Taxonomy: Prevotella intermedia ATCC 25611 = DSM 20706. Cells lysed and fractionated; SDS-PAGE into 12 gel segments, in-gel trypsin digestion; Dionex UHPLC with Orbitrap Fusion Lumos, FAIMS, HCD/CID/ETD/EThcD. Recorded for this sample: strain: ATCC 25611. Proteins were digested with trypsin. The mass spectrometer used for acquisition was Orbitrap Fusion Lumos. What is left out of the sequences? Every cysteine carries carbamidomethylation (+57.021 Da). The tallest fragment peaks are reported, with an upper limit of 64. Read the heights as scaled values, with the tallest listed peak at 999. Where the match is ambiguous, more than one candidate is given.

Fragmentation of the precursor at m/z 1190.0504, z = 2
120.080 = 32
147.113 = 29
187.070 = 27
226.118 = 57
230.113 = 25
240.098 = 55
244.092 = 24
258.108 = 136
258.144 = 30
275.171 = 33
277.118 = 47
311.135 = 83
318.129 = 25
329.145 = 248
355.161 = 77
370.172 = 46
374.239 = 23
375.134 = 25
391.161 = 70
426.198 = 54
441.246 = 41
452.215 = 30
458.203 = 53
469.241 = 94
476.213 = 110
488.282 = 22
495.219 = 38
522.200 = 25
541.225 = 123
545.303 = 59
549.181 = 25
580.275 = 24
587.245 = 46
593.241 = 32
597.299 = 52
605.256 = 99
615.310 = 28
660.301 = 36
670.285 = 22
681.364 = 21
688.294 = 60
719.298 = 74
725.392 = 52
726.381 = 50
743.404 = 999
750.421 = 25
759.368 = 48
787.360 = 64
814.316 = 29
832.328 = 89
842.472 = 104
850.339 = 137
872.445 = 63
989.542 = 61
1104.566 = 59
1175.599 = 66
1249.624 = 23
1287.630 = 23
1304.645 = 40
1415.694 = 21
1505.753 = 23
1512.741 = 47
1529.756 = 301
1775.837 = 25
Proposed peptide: (ac)-SGAAFENMPQEADFVPTGNVQK - 85%
Modifications: acetylation on the N-terminus | Elemental formula: C103H155N27O36S | Calculated monoisotopic mass: 2378.0849 Da | Precursor error: +0.6 ppm | Cleavages seen: 18 of 21 | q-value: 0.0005 | Measured neutral mass: 2378.086 Da
Fragment annotation:
120.080 = 32 = imm(F)
147.113 = 29 = y1
187.070 = 27 = b2
226.118 = 57 = int PQ
230.113 = 25 = a3
240.098 = 55 = b3-H2O
244.092 = 24 = int EN
258.108 = 136 = b3
258.144 = 30 = y2-NH3
275.171 = 33 = y2
277.118 = 47 = int FE
311.135 = 83 = b4-H2O
318.129 = 25 = ?
329.145 = 248 = b4
355.161 = 77 = int PQE
370.172 = 46 = int PTGN
374.239 = 23 = y3
375.134 = 25 = int ENM
391.161 = 70 = int FEN
426.198 = 54 = int PQEA
441.246 = 41 = ?
452.215 = 30 = ?
458.203 = 53 = b5-H2O
469.241 = 94 = int PTGNV
476.213 = 110 = b5
488.282 = 22 = y4
495.219 = 38 = ?
522.200 = 25 = int FENM
541.225 = 123 = int PQEAD
545.303 = 59 = y5
549.181 = 25 = ?
580.275 = 24 = ?
587.245 = 46 = b6-H2O
593.241 = 32 = ?
597.299 = 52 = int PTGNVQ
605.256 = 99 = b6
615.310 = 28 = ?
660.301 = 36 = ?
670.285 = 22 = ?
681.364 = 21 = ?
688.294 = 60 = int PQEADF
719.298 = 74 = b7
725.392 = 52 = y7-H2O
726.381 = 50 = y7-NH3
743.404 = 999 = y7
750.421 = 25 = ?
759.368 = 48 = ?
787.360 = 64 = ?
814.316 = 29 = ?
832.328 = 89 = b8-H2O
842.472 = 104 = y8
850.339 = 137 = b8
872.445 = 63 = ?
989.542 = 61 = y9
1104.566 = 59 = y10
1175.599 = 66 = y11
1249.624 = 23 = ?
1287.630 = 23 = y12-NH3
1304.645 = 40 = y12
1415.694 = 21 = ?
1505.753 = 23 = ?
1512.741 = 47 = y14-NH3
1529.756 = 301 = y14
1775.837 = 25 = ?